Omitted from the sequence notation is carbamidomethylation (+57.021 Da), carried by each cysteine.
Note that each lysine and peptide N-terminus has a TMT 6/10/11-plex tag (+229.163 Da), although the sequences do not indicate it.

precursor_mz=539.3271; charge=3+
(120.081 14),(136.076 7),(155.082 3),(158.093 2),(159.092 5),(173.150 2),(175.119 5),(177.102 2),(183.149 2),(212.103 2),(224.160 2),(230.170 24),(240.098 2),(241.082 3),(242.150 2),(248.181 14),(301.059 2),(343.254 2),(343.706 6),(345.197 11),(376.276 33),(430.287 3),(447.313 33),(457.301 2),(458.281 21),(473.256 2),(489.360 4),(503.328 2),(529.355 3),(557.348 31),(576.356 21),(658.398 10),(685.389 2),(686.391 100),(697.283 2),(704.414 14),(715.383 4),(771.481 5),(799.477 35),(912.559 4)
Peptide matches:
#1 DLVELLQEAK (99%)
Modifications: only the fixed ones; Formula: C67[13C]8H128N14[15N]2O22; Monoisotopic mass: 1614.9598 Da; Precursor error: -0.2 ppm; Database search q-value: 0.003; Measured neutral mass: 1614.959 Da
Fragment ions: y1 +K = 376.276 | y2 +A = 447.313 | y2^2+ = 224.160 | y3 +E = 576.356 | y4 +Q = 704.414 | b1 +D = 345.197 | b2 +L = 458.281 | b3 +V = 557.348 | b4 +E = 686.391 | b5 +L = 799.477 | b6 +L = 912.559 | y4-H2O^2+ = 343.706 | a2 = 430.287 | a3 = 529.355 | a4 = 658.398 | a5 = 771.481 | int LQ = 242.150 | whole tag = 230.170

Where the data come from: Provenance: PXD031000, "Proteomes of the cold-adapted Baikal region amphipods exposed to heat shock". Recorded for this sample: organism: Eulimnogammarus cyaneus; material: whole body; mixed conditions: heat shock (24.6 °C, 24 h), control 6 °C before and after exposition, pooled reference. The proteins were cleaved with trypsin. Recorded on Q Exactive. Fragments with a clear isotope pattern were recalculated as singly charged ions.